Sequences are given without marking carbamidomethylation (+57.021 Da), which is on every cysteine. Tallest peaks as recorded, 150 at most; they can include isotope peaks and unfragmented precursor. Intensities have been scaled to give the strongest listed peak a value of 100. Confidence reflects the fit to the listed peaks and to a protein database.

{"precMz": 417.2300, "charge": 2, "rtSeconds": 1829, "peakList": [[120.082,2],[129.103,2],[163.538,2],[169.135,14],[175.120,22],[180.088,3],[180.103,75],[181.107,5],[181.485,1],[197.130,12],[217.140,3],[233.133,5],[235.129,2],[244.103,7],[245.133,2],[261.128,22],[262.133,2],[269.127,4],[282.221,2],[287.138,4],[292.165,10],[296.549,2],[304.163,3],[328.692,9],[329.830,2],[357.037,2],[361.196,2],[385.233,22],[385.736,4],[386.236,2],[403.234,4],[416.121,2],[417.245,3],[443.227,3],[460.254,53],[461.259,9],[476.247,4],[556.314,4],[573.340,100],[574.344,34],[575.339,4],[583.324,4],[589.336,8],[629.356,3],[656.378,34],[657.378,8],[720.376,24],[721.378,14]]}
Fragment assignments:
175.120  y1
304.163  y2
403.234  y3
460.254  y4
573.340  y5
720.376  y6
261.128  b2
287.138  y2-NH3
443.227  y4-NH3
556.314  y5-NH3
656.378  y6-CH4SO
197.130  b2-CH4SO
233.133  a2
385.233  p-CH4SO++
262.133  b2 13C
385.736  p-CH4SO++ 13C
386.236  p-CH4SO++ 13C2
461.259  y4 13C
574.344  y5 13C
657.378  y6-CH4SO 13C
721.378  y6 13C
Plausible peptides:
1. IM(ox)IGVER | strong, 90%
Calculated mass: 832.4477 Da
Matched intensity: 68%
Bonds covered: 6 of 6
Protein's organism: Homo sapiens
Order not shown by the fragments: none

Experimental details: Species: Homo sapiens. Digestion protease: trypsin. Fragmentation was carried out by HCD.